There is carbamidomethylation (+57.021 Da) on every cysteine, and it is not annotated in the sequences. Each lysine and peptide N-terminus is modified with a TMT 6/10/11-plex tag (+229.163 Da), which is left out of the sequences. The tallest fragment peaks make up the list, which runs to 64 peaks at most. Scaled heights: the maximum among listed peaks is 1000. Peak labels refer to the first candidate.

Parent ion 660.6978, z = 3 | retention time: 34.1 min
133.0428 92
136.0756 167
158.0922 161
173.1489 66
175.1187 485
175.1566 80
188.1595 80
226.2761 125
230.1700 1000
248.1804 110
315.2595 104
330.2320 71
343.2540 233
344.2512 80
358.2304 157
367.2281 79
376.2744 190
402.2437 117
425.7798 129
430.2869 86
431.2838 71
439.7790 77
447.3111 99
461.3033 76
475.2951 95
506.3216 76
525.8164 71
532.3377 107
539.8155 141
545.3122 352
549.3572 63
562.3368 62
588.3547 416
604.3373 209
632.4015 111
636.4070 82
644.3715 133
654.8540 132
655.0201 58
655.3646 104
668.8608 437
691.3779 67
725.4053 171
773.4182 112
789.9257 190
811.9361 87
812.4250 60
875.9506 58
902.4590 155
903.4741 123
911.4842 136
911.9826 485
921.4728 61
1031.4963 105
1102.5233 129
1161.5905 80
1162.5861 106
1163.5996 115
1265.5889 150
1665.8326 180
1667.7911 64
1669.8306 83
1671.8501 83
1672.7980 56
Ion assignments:
immonium Y	136.08
y(1)-NH3	158.09
y(1)	175.12
intact tag	230.17
a(1)	330.23
b(1)	358.23
y(3)	402.24
b(3)++	439.78
b(4)++	475.30
b(5)++	539.82
b(6)++	604.34
y(5)	644.37
p-NH3+++	655.02
b(7)++	668.86
b(8)++	725.41
y(6)	773.42
b(9)++	789.93
y(11)++	811.94
y(7)	902.46
b(11)++	903.47
y(8)	1031.50
y(9)	1102.52
y(10)	1265.59
Sequence: QKYAEEELEQVR
Probability: 0.99
Mods: only the fixed ones
Chemical formula: C81[13C]8H144N20[15N]2O28
Calculated mass: 1979.0730 Da
Mass error: -0.7 ppm
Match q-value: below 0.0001
Protein: Stromal interaction molecule 1 (STIM1, Q13586)
Taxon: Homo sapiens

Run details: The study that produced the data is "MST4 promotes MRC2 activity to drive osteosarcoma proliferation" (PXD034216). The sample originates from Homo sapiens. The sample: strain: SaOS-2; material: osteosarcoma cells; tmt mix: MST4 overexpression and empty vector control, three replicates each. The proteins had been digested by trypsin. The instrument in this experiment was Orbitrap Fusion; ions were fragmented by HCD.